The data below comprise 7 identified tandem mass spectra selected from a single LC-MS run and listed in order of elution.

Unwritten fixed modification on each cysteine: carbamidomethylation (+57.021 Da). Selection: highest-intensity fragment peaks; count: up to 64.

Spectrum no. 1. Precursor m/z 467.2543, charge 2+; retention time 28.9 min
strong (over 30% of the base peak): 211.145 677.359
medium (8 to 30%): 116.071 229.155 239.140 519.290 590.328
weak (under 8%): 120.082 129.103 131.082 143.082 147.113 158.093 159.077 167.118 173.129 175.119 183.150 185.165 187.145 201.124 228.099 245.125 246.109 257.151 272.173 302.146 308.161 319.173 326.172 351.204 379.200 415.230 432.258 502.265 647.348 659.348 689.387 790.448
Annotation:
mz,ion
677.359,y7
229.155,a2
519.290,y5
239.140,b2-H2O
590.328,y6
116.071,a1
319.173,y3
175.119,y1
432.258,y4
659.348,y7-H2O
302.146,y3-NH3
326.172,b3-H2O
159.077,int. SA
246.109,int. SAS
131.082,int. SA-CO
158.093,y1-NH3
257.151,b2
228.099,int. SAS-H2O
790.448,y8
502.265,y5-NH3
201.124,int. IS
415.230,y4-NH3
173.129,int. IS-CO
245.125,y2-NH3
Putative peptide: [Acetyl]-TISASLGSR
Certainty: almost certain, 99%
Competing matches: n/a
Mods: acetylation on the N-terminus | Chemical formula: C38H68N12O15 | Calculated mass: 932.4927 Da | Share of listed intensity explained: 70% | Neutral mass: 932.494 Da | Stretches of unproven order: G7-S8

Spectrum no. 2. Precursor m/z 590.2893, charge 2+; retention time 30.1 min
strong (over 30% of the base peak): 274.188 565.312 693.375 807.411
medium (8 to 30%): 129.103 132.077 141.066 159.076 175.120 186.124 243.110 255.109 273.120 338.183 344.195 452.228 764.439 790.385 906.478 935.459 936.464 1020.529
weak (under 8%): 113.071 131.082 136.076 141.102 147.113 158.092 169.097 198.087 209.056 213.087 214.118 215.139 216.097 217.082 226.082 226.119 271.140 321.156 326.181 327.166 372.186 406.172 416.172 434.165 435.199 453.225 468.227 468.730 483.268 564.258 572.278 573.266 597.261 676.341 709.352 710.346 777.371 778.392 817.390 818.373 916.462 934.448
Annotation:
mz,ion
807.411,y6
693.375,y5
565.312,y4
452.228,y3
175.120,y1
186.124,int. NV-CO
906.478,y7
273.120,b3
255.109,b3-H2O
338.183,y2
790.385,y6-NH3
141.066,b2-H2O
1020.529,y8
344.195,a4
243.110,int. NQ
159.076,b2
676.341,y5-NH3
435.199,y3-NH3
131.082,a2
710.346,b7-NH3
158.092,y1-NH3
372.186,b4
214.118,int. NV
597.261,b6-NH3
321.156,y2-NH3
468.227,b5-H2O
198.087,int. TN-H2O
216.097,int. TN
136.076,immonium Y
Putative peptide: GTNVNQLNYR via the M+1 peak
Certainty: highly likely, 90%
Competing matches: n/a
Mods: none | Chemical formula: C49H79N17O17 | Calculated mass: 1177.5840 Da | Share of listed intensity explained: 66% | Neutral mass: 1178.564 Da (M+1 peak) | Stretches of unproven order: G1-T2

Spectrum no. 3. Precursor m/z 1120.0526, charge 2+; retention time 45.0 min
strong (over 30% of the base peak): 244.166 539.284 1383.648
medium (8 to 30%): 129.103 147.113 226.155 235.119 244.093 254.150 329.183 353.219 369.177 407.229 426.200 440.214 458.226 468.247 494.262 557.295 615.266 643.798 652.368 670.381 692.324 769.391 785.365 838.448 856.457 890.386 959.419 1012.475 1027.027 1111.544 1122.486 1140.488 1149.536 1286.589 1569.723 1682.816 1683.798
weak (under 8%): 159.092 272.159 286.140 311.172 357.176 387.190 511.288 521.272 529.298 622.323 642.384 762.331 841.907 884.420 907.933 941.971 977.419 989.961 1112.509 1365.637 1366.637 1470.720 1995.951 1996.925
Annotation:
mz,ion
1383.648,y11
244.166,y2
539.284,b6-H2O
652.368,b7-H2O
1569.723,y12
1149.536,y9
440.214,b5-H2O
557.295,b6
670.381,b7
1286.589,y10
494.262,y4
226.155,y2-H2O
692.324,y11^2
769.391,y6
407.229,y3
856.457,b8
1012.475,y8
244.093,b3
1027.027,y17^2
643.798,y10^2
1682.816,y13
329.183,a4
147.113,y1
838.448,b8-H2O
1111.544,p-NH3^2
458.226,b5
254.150,int. GLT-H2O
129.103,y1-H2O
235.119,int. PH
785.365,y12^2
615.266,int. PHHQD
642.384,a7
841.907,y13^2
529.298,a6
1366.637,y11-NH3
1470.720,b13
884.420,y7
989.961,b17-NH3^2
1365.637,y11-H2O
357.176,b4
907.933,b16-H2O^2
622.323,y5
1995.951,b17
387.190,int. DGLT
941.971,y15^2
272.159,int. GLT
286.140,int. DGL
159.092,immonium W
762.331,int. PHHQDF
Putative peptide: ADGLTVLWPHHQDFQSYPK
Certainty: almost certain, 99%
Competing matches: n/a
Mods: none | Chemical formula: C104H147N27O29 | Calculated mass: 2238.0858 Da | Share of listed intensity explained: 84% | Neutral mass: 2238.091 Da | Stretches of unproven order: A1-D2

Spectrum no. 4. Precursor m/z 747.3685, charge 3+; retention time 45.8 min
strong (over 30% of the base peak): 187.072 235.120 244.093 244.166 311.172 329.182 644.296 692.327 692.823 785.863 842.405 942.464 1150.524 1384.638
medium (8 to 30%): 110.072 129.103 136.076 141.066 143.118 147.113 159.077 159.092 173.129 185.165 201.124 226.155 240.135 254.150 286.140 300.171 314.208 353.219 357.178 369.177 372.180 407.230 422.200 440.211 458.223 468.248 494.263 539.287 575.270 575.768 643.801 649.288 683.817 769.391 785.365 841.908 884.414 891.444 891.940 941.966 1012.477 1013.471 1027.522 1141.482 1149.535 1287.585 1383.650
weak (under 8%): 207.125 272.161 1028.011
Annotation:
mz,ion
244.166,y2
692.823,y11^2
244.093,b3
942.464,y15^2
644.296,y10^2
1384.638,y11
329.182,a4
187.072,b2
842.405,y13^2
1150.524,y9
235.120,int. PH
785.863,y12^2
891.940,y14^2
201.124,int. TV
159.092,immonium W
226.155,y2-H2O
314.208,int. LTV
575.768,y9^2
173.129,int. TV-CO
129.103,y1-H2O
494.263,y4
1013.471,y8
769.391,y6
147.113,y1
440.211,b5-H2O
254.150,int. GLT-H2O
159.077,a2
539.287,b6-H2O
110.072,immonium H
136.076,immonium Y
407.230,y3
1287.585,y10
1027.522,y17^2
357.178,b4
286.140,int. DGL
884.414,y7
300.171,int. LW
683.817,y11-H2O^2
458.223,b5
372.180,int. PHH
207.125,int. PH-CO
272.161,int. GLT
Putative peptide: ADGLTVLWPHHQ[Deamidated]DFQSYPK
Certainty: almost certain, 99%
Competing matches: n/a
Mods: deamidation on Q12 | Chemical formula: C104H146N26O30 | Calculated mass: 2239.0698 Da | Share of listed intensity explained: 74% | Neutral mass: 2239.084 Da | Stretches of unproven order: A1-D2, F14-Q15

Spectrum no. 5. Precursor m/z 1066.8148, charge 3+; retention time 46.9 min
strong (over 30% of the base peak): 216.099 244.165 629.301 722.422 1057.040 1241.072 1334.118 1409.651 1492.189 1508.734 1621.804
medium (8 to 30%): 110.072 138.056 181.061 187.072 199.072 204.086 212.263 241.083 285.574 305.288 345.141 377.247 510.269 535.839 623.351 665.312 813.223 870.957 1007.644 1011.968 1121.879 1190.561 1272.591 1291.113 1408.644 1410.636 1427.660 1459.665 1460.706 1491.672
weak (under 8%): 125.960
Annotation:
mz,ion
216.099,b2
1241.072,y21^2
244.165,y2
1334.118,y23^2
1491.672,y26^2
345.141,b3
1459.665,y12
665.312,y5
1011.968,y17^2
199.072,b2-NH3
Putative peptide: SQEGESVTEDISFLESPNPENKDYEEPK via the M+1 peak
Certainty: highly likely, 90%
Competing matches: n/a
Mods: none | Chemical formula: C136H205N33O56 | Calculated mass: 3196.4208 Da | Share of listed intensity explained: 32% | Neutral mass: 3197.423 Da (M+1 peak) | Stretches of unproven order: S1-Q2, G4-E5, S6-V7, T8-I11, S12-S16, P17-D23, Y24-E26, P27-K28
Likely also present: GTTHLLVHDVALEDAGYYR (2+), giving b5 510.269, b6 623.351, y5 629.301, b7 722.422, y12 1408.644

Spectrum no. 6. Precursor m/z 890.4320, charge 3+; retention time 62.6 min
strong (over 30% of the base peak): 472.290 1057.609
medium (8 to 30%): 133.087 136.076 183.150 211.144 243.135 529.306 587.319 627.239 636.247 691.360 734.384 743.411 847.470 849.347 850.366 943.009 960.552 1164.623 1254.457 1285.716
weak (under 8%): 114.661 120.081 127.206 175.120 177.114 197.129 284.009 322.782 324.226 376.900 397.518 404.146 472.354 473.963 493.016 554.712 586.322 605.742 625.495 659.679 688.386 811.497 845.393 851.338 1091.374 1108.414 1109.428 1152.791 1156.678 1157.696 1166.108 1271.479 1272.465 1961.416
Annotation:
mz,ion
1057.609,y9
472.290,y4
734.384,y6
136.076,immonium Y
847.470,y7
529.306,y9^2
211.144,int. PL
183.150,int. PL-CO
587.319,y5
960.552,y8
1285.716,y11
1254.457,b10-NH3
243.135,int. IE
1156.678,y10
1271.479,b10
1108.414,b9
586.322,int. PLIFD
175.120,y1
120.081,immonium F
404.146,b3-NH3
197.129,int. VP
Putative peptide: QEYSENNENYIEVPLIFDPVTR
Certainty: almost certain, 99%
Competing matches: n/a
Mods: none | Chemical formula: C119H177N29O41 | Calculated mass: 2668.2657 Da | Share of listed intensity explained: 65% | Neutral mass: 2668.274 Da | Stretches of unproven order: Q1-N9, P19-T21

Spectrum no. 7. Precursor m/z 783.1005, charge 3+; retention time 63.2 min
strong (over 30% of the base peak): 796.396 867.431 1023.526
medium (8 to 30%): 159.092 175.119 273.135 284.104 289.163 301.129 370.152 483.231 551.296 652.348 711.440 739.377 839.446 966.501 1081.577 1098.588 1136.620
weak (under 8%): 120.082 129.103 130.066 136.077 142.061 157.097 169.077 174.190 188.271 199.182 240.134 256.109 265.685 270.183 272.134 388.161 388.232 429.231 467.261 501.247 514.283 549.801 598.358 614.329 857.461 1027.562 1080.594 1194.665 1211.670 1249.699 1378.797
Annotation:
mz,ion
796.396,y7
1023.526,y10
867.431,y8
301.129,b2
273.135,a2
1136.620,y11
739.377,y6
483.231,b4-H2O
370.152,b3-H2O
966.501,y9
1098.588,b11
652.348,y5
284.104,b2-NH3
551.296,y4
839.446,b8-H2O
289.163,y2
159.092,immonium W
175.119,y1
1081.577,b11-NH3
614.329,b5
1211.670,b12
1027.562,b10
388.161,b3
1249.699,y12
1080.594,b11-H2O
1194.665,b12-NH3
501.247,b4
270.183,int. VLG
136.077,immonium Y
857.461,b8
388.232,y3
129.103,int. GV-CO
272.134,y2-NH3
157.097,int. GV
Putative peptide: NWSLIGSVLGALIGVAGSTYVNR
Certainty: almost certain, 99%
Competing matches: n/a
Mods: none | Chemical formula: C106H171N29O31 | Calculated mass: 2346.2696 Da | Share of listed intensity explained: 91% | Neutral mass: 2346.280 Da | Stretches of unproven order: N1-W2, G6-V8, L9-G10

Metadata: This one is from Homo sapiens. Digestion was done with trypsin. Fragmentation technique: HCD.